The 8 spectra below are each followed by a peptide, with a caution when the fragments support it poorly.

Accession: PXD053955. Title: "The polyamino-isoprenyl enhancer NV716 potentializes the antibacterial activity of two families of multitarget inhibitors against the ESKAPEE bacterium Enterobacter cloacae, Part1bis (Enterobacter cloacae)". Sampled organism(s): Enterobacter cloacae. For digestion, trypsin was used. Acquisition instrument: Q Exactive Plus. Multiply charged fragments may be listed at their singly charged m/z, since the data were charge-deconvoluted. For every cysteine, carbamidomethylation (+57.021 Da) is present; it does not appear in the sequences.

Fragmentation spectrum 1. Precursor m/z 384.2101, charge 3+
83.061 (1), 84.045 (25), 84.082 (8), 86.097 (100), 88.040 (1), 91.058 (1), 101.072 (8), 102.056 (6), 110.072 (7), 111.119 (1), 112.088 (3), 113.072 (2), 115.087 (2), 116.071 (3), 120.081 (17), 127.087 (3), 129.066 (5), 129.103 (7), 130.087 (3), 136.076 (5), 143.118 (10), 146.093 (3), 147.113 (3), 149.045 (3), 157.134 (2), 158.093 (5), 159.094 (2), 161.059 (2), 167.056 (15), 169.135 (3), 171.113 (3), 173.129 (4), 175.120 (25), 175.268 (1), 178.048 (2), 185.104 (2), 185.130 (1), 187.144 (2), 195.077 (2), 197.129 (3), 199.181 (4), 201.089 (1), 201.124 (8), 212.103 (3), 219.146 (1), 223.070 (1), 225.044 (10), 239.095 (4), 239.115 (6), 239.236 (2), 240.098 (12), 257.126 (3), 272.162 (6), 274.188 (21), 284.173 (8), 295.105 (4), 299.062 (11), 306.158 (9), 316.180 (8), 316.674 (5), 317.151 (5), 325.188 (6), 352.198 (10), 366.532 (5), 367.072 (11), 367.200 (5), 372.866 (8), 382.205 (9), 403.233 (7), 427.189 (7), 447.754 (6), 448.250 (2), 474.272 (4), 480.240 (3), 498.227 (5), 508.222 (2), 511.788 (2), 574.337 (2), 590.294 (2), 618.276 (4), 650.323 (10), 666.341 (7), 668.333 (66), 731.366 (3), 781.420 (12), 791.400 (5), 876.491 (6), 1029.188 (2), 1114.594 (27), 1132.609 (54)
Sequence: QQIIGLAEVR, carrying an aluminium ion in place of three protons (+23.958 Da) at an undetermined site
Assignment confidence: probable, 90%
Alternatives: none
Neutral mass: 1149.608 Da
Peak annotations:
175.120  y1
274.188  y2
427.189  y3
498.227  y4
306.158  y5++
668.333  y6
781.420  y7
447.754  y8++
511.788  y9++
257.126  b2
158.093  y1-NH3
650.323  y6-H2O
382.205  y7-H2O++
876.491  y8-H2O
239.115  b2-H2O
240.098  b2-NH3
352.198  b3-H2O
101.072  a1
143.118  int IG-CO
157.134  int LA-CO
171.113  int IG
185.130  int LA
225.044  int AE(al)
84.045  Imm-Q-NH3
86.097  Imm-L/I
112.088  Imm-R-NH3

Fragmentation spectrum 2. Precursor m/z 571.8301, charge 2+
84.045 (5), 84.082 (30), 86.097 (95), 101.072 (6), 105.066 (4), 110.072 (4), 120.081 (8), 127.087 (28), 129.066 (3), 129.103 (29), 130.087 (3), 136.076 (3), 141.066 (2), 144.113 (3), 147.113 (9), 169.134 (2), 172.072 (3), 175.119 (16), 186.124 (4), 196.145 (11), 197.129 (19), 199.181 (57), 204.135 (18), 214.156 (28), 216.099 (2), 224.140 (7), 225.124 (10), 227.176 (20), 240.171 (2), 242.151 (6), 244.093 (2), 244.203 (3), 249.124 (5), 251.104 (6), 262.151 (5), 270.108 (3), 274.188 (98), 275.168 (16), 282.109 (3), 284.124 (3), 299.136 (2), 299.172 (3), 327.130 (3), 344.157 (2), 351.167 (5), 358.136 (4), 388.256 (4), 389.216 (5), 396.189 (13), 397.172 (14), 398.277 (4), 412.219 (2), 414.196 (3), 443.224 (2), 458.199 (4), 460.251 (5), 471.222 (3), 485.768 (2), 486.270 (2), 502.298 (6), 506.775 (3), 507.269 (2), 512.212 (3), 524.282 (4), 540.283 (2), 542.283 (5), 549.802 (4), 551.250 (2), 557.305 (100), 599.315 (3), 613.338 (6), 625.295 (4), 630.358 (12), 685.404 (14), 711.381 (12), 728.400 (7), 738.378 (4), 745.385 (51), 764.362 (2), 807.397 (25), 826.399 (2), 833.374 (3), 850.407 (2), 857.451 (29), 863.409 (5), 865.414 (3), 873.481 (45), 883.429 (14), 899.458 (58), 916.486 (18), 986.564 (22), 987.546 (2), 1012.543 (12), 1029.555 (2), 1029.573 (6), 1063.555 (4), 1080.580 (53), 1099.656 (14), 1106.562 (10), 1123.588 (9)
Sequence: ILK(carb)DQNIAGK
Assignment confidence: probable, 90%
Alternatives: none
Precursor error: +0.1 ppm
Neutral mass: 1141.646 Da
Peak annotations:
147.113  y1
204.135  y2
388.256  y4
502.298  y5
630.358  y6
745.385  y7
916.486  y8
1029.573  y9
227.176  b2
398.277  b3
129.103  y1-H2O
130.087  y1-NH3
186.124  y2-H2O
899.458  y8-NH3
1012.543  y9-NH3
506.775  y9-NH3++
738.378  b6-NH3
199.181  a2
242.151  int IAG
299.172  int NIA
358.136  int DQN
471.222  int DQNI
84.045  Imm-Q-NH3
84.082  Imm-K-NH3
86.097  Imm-L/I
101.072  Imm-Q

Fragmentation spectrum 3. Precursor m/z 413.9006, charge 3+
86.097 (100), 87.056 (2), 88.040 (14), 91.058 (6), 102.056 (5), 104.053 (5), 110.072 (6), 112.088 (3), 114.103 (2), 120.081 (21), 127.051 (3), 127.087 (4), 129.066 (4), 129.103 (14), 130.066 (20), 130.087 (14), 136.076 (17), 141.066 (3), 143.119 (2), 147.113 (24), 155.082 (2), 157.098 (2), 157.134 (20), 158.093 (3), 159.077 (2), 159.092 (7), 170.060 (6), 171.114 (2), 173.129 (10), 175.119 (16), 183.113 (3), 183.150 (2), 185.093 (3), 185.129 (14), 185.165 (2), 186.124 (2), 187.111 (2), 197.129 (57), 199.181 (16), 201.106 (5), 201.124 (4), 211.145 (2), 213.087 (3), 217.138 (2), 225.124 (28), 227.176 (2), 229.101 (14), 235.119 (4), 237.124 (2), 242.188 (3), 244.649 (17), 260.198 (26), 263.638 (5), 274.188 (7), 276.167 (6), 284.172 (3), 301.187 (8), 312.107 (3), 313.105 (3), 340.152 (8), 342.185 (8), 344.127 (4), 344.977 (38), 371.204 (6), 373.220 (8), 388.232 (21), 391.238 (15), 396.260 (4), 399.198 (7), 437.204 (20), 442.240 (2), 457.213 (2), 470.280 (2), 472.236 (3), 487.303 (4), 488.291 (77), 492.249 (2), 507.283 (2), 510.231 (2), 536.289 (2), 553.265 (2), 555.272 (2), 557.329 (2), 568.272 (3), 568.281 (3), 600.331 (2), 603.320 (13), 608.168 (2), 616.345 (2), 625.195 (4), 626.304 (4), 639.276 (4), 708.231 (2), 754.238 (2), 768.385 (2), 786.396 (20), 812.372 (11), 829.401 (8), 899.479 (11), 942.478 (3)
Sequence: (carb)-LALIGEKMGHK
Assignment confidence: unlikely, 20%
Alternatives: LALIGEK(carb)MGHK [unlikely, 5%]; another sequence or form [likely, 75%]
The site of the modification is ambiguous.
Neutral mass: 1238.680 Da
Peak annotations (first sequence):
147.113  y1
284.172  y2
472.236  y4
600.331  y5
786.396  y7
899.479  y8
157.098  b1
130.087  y1-NH3
768.385  y7-H2O
129.103  a1
86.097  Imm-L/I
102.056  Imm-E
104.053  Imm-M
110.072  Imm-H

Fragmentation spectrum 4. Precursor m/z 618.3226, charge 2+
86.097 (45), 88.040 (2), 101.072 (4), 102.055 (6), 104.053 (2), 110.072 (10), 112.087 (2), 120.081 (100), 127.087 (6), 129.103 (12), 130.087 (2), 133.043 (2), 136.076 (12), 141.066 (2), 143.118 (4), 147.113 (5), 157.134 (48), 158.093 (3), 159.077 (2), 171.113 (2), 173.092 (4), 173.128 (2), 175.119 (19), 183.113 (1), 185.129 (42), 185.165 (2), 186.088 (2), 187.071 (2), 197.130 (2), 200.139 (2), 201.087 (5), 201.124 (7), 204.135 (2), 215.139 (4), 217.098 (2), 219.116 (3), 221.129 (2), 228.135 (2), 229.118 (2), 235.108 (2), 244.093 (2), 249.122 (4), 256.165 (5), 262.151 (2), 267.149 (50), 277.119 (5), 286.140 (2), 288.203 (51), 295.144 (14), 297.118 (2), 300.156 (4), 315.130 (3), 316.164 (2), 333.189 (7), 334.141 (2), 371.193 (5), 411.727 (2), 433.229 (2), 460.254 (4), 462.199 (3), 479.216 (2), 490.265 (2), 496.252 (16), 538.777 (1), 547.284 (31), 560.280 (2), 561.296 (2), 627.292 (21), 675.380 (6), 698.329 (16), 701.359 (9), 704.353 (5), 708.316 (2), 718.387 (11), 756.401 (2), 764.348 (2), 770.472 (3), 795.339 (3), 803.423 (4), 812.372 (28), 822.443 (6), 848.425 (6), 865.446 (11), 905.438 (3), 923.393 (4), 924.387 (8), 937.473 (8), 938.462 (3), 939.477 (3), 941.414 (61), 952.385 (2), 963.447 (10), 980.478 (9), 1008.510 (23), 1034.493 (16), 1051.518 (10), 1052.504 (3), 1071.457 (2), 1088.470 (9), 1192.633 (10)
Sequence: ALADFK(carb)SGDIR
Assignment confidence: probable, 90%
Alternatives: none
Precursor error: +0.0 ppm
Neutral mass: 1234.631 Da
Peak annotations:
175.119  y1
288.203  y2
460.254  y4
547.284  y5
718.387  y6
865.446  y7
433.229  y7++
980.478  y8
1051.518  y9
185.129  b2
256.165  b3
371.193  b4
158.093  y1-NH3
701.359  y6-NH3
848.425  y7-NH3
963.447  y8-NH3
1034.493  y9-NH3
157.134  a2
159.077  int AD-CO
187.071  int AD
201.124  int DI-CO
229.118  int DI
286.140  int GDI
300.156  int LAD
316.164  int K(carb)SG
334.141  int ADF
86.097  Imm-L/I
88.040  Imm-D
112.087  Imm-R-NH3
120.081  Imm-F

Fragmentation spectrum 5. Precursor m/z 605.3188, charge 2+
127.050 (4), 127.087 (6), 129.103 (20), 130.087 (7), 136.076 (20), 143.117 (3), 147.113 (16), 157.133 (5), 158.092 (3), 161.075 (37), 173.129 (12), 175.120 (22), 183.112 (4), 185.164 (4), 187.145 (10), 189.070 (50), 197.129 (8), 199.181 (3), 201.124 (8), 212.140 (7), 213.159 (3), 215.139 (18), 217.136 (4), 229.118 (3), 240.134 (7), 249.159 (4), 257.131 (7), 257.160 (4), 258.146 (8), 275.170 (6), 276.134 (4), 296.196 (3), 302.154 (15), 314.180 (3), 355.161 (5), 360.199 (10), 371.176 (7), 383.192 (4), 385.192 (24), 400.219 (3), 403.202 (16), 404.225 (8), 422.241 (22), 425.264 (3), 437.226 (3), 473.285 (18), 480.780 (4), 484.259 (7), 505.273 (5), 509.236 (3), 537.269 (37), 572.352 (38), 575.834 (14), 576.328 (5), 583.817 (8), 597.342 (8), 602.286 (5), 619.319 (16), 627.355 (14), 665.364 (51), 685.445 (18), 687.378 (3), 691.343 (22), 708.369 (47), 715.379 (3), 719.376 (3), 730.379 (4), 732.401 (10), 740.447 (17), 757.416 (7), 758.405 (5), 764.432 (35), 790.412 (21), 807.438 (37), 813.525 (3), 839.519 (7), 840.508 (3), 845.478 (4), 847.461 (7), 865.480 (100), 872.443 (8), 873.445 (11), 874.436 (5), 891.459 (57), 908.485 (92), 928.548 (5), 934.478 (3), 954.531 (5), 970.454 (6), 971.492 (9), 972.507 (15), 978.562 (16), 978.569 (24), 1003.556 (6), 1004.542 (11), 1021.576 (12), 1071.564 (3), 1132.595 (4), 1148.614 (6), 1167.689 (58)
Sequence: GMITVK(carb)DFQK
Assignment confidence: probable, 90%
Alternatives: none
Precursor error: +0.6 ppm
Organism: Enterobacter cloacae
Neutral mass: 1208.623 Da
Peak annotations:
147.113  y1
275.170  y2
422.241  y3
537.269  y4
708.369  y5
807.438  y6
404.225  y6++
908.485  y7
1021.576  y8
189.070  b2
302.154  b3
403.202  b4
129.103  y1-H2O
130.087  y1-NH3
257.160  y2-H2O
258.146  y2-NH3
691.343  y5-NH3
790.412  y6-NH3
891.459  y7-NH3
1003.556  y8-H2O
1004.542  y8-NH3
385.192  b4-H2O
484.259  b5-H2O
161.075  a2
173.129  int TV-CO
183.112  int TV-H2O
187.145  int IT-CO
197.129  int IT-H2O
201.124  int TV
215.139  int IT
276.134  int FQ

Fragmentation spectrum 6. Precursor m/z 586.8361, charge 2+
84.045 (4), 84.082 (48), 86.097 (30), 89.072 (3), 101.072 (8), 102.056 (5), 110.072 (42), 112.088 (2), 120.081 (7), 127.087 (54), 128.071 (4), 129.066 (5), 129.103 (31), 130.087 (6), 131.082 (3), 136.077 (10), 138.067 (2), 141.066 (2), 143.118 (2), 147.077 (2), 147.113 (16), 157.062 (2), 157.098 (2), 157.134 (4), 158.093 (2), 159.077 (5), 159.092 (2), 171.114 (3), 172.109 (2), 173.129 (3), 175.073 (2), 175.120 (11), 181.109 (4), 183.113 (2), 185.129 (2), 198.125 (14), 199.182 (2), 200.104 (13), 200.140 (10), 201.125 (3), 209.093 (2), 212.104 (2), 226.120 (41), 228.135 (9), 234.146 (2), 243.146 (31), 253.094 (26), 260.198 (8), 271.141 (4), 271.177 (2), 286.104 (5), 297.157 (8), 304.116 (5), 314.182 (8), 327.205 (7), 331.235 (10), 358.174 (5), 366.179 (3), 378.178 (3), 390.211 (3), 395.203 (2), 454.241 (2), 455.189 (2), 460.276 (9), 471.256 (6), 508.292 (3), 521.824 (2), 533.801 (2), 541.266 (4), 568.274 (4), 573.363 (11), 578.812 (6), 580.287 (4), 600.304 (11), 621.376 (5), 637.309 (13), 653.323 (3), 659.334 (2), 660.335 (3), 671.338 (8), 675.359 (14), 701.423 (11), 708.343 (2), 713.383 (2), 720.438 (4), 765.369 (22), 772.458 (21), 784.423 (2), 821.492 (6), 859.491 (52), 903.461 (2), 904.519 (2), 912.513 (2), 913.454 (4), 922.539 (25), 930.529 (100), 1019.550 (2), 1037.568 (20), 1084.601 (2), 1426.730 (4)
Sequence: AK(carb)ASAQLEAIK
Assignment confidence: probable, 90%
Alternatives: none
Precursor error: +1.3 ppm
Neutral mass: 1171.658 Da
Peak annotations:
147.113  y1
260.198  y2
331.235  y3
460.276  y4
573.363  y5
701.423  y6
772.458  y7
859.491  y8
930.529  y9
243.146  b2
314.182  b3
600.304  b6
129.103  y1-H2O
130.087  y1-NH3
912.513  y9-H2O
1084.601  y10-NH3
226.120  b2-NH3
297.157  b3-NH3
454.241  b5-H2O
358.174  int ASAQ
84.045  Imm-E-H2O
84.082  Imm-K-NH3
86.097  Imm-L/I
101.072  Imm-Q
102.056  Imm-E

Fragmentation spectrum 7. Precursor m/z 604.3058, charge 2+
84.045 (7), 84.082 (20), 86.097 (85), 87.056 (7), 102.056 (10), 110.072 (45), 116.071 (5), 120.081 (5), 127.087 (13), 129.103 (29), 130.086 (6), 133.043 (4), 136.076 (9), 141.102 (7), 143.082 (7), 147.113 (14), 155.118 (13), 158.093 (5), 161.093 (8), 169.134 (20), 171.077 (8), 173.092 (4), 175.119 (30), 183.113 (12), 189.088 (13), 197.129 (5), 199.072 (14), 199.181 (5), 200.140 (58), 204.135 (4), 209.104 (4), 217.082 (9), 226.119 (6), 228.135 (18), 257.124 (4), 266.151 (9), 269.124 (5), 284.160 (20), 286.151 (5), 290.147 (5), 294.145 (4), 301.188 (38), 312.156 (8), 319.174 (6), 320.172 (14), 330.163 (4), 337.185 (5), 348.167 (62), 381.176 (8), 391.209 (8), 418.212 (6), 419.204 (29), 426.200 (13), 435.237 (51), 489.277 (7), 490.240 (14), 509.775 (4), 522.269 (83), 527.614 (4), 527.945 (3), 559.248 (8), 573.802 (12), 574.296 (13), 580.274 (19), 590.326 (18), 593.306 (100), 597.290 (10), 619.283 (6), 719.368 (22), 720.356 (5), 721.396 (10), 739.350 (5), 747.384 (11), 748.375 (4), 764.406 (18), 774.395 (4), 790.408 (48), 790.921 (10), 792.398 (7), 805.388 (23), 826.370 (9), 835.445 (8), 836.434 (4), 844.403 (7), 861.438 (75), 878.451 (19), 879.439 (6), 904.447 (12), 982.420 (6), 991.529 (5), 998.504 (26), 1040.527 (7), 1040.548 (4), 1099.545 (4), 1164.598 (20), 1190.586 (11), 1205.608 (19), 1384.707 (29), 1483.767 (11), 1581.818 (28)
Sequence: not identified
Neutral mass: 1206.597 Da

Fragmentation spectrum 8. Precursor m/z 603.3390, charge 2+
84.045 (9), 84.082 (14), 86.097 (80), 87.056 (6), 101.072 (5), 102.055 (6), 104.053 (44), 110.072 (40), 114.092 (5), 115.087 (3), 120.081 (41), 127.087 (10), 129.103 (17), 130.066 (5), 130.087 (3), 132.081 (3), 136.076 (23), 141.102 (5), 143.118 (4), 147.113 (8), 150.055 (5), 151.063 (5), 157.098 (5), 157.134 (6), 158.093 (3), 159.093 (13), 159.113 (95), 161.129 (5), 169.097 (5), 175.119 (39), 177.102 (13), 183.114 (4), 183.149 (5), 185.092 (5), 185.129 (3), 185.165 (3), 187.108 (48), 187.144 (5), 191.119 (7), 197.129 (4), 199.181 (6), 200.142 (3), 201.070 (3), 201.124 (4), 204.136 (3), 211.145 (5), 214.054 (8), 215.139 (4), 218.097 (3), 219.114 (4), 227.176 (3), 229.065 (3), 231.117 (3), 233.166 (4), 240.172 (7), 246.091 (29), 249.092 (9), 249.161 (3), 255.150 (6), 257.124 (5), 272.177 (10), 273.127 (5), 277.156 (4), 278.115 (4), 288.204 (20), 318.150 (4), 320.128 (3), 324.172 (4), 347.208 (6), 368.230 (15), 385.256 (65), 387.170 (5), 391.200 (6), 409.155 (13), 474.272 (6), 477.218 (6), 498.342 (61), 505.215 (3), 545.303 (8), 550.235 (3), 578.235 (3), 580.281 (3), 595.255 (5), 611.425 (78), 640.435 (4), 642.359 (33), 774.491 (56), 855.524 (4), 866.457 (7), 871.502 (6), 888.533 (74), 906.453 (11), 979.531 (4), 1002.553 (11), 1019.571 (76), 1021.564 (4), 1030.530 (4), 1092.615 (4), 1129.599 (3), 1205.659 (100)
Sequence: SVMNYLLPLR
Assignment confidence: confident, 99%
Alternatives: none
Precursor error: -0.3 ppm
Neutral mass: 1204.663 Da
Specificity: one end was not made by the enzyme
Peak annotations:
175.119  y1
288.204  y2
385.256  y3
498.342  y4
611.425  y5
774.491  y6
888.533  y7
1019.571  y8
187.108  b2
318.150  b3
595.255  b5
158.093  y1-NH3
368.230  y3-NH3
871.502  y7-NH3
1002.553  y8-NH3
169.097  b2-H2O
578.235  b5-NH3
159.113  a2
183.149  int LP-CO
199.181  int LL-CO
211.145  int LP
218.097  int MN-CO
227.176  int LL
231.117  int VM
246.091  int MN
249.161  int YL-CO
277.156  int YL
278.115  int NY
391.200  int NYL
409.155  int MNY
86.097  Imm-L/I
87.056  Imm-N
104.053  Imm-M
136.076  Imm-Y